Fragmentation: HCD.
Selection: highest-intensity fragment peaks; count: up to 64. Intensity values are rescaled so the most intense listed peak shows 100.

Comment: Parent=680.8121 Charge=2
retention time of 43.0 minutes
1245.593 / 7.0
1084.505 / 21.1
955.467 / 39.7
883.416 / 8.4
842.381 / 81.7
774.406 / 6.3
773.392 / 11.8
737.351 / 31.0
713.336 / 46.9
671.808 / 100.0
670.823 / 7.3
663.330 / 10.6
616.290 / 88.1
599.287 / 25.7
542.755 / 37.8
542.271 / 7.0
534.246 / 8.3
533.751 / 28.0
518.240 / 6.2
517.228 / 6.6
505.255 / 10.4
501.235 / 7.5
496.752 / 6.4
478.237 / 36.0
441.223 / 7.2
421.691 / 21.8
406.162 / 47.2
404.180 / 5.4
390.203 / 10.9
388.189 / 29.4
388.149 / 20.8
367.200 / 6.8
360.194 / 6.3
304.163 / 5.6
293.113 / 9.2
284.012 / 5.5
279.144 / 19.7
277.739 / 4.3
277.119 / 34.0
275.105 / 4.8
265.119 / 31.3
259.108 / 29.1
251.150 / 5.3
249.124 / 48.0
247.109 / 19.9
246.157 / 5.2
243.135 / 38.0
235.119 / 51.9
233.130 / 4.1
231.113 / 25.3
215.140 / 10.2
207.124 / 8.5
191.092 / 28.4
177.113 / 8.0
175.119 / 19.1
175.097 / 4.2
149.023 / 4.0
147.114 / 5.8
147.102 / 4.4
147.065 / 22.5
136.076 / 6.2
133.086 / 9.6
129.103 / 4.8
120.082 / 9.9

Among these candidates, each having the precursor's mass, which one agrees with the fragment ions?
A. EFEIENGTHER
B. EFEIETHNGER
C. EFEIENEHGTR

Result: A, EFEIENGTHER. Ion matches (b and y): 15 for A, 12 for B and 12 for C.

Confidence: high, 99%
Identified fragments: p-H2O++ at 671.808, y10++ at 616.290, y7 at 842.381, a2 at 249.124, b3 at 406.162, y6 at 713.336, y8 at 955.467, int(EI) at 243.135, y9++ at 542.755, y8++ at 478.237, b2 at 277.119, b2-H2O at 259.108, y9-H2O++ at 533.751, y5 at 599.287, y7++ at 421.691, y9 at 1084.505, b3-H2O at 388.149, y1 at 175.119, int(FEI) at 390.203, int(EI-CO) at 215.140, immonium F at 120.082, y9-NH3++ at 534.246, b4-H2O at 501.235, y3 at 441.223, y4 at 542.271, y2 at 304.163